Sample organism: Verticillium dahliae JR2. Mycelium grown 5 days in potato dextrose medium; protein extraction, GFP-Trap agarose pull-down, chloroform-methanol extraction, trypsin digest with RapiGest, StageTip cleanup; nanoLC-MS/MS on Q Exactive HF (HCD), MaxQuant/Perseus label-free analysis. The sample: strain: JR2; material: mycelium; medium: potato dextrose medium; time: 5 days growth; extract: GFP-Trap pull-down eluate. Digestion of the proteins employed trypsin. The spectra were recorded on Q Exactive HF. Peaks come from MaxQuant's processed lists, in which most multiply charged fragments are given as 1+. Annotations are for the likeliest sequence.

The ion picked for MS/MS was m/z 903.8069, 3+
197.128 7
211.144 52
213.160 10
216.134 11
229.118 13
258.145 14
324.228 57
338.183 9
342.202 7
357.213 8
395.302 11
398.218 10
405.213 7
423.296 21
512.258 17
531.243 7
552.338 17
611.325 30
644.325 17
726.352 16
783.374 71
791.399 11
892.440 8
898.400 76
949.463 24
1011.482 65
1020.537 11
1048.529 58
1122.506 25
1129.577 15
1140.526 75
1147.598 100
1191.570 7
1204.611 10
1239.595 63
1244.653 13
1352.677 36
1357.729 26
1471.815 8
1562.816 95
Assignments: 1147.598 -> b11, 1562.816 -> y14, 898.400 -> y8, 1140.526 -> y10, 783.374 -> y7, 1011.482 -> y9, 1239.595 -> y11, 1048.529 -> b10, 324.228 -> internal PIL, 211.144 -> internal PI, 1352.677 -> y12, 611.325 -> y5, 1357.729 -> b13, 1122.506 -> y10-H2O, 949.463 -> b9, 423.296 -> internal VPIL, 644.325 -> b6, 552.338 -> internal PILVE, 512.258 -> y4, 726.352 -> y6, 1129.577 -> b11-H2O, 258.145 -> internal TGV, 229.118 -> internal VE, 1244.653 -> b12, 1020.537 -> a10, 791.399 -> b7, 216.134 -> b2, 213.160 -> internal LV, 398.218 -> y3, 892.440 -> b8, 357.213 -> internal TGVV, 197.128 -> internal VP, 405.213 -> internal FTGV, 531.243 -> b5, 342.202 -> internal LVE
Peptide call: SKGEELFTGVVPILVELDGDVNGH[Carbamidomethyl]K
Match confidence: 70%
Lower-ranked matches: something unlisted (30%)
Observed mass: 2708.399 Da